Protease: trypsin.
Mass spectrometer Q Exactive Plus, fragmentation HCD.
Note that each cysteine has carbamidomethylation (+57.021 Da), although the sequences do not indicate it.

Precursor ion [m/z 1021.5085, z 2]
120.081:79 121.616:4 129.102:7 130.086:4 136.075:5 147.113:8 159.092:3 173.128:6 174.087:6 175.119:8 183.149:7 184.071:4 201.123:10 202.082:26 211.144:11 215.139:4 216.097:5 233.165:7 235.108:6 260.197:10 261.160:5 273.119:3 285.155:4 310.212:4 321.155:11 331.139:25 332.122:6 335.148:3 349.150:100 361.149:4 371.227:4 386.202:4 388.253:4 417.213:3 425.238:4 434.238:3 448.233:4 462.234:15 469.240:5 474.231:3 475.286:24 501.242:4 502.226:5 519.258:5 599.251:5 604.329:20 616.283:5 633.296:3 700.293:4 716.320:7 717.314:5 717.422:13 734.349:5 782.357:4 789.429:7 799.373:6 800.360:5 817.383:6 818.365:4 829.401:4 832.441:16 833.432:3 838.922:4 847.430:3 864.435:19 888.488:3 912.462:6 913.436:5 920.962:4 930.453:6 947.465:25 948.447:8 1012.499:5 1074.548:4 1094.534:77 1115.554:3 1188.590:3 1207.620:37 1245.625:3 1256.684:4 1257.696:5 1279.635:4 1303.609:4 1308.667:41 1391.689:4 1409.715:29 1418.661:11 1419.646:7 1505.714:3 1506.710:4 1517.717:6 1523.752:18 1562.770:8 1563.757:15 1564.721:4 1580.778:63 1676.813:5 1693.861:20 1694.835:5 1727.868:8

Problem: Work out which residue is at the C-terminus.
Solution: The residue is lysine (K).

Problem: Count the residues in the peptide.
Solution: It contains 18 residues.

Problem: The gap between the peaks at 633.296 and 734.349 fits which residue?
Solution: The interval measures 101.053 and matches threonine (T), residue mass 101.048.

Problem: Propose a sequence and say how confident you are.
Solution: NSFLGNTTIFDDIESQLK
Probability: 99%

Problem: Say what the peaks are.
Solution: b3 (349.150) | immonium F (120.081) | y9 (1094.534) | y14 (1580.778) | y11 (1308.667) | y10 (1207.620) | y12 (1409.715) | b2 (202.082) | b3-H2O (331.139) | y8 (947.465) | y4 (475.286) | y5 (604.329) | y15 (1693.861) | y13 (1523.752) | y7 (832.441) | y14-NH3 (1563.757) | b4 (462.234) | a3 (321.155) | y2 (260.197) | y14-H2O (1562.770) | y1 (147.113) | int FL-CO (233.165) | y1-H2O (129.102) | a2 (174.087) | b3-NH3 (332.122) | b8-H2O (817.383) | int SF (235.108) | y16-NH3²⁺ (912.462) | b5 (519.258) | int FL (261.160) | b5-NH3 (502.226) | b7 (734.349) | p-H2O²⁺ (1012.499) | int NT (216.097) | b7-NH3 (717.314) | int TI (215.139) | b8-NH3 (818.365) | y16²⁺ (920.962) | int LGNT (386.202) | y3 (388.253) | y15-NH3²⁺ (838.922) | y1-NH3 (130.086) | b5-H2O (501.242) | b2-H2O (184.071) | y3-NH3 (371.227) | int LGN (285.155) | b6 (633.296) | int GNT (273.119) | y15²⁺ (847.430) | a4 (434.238)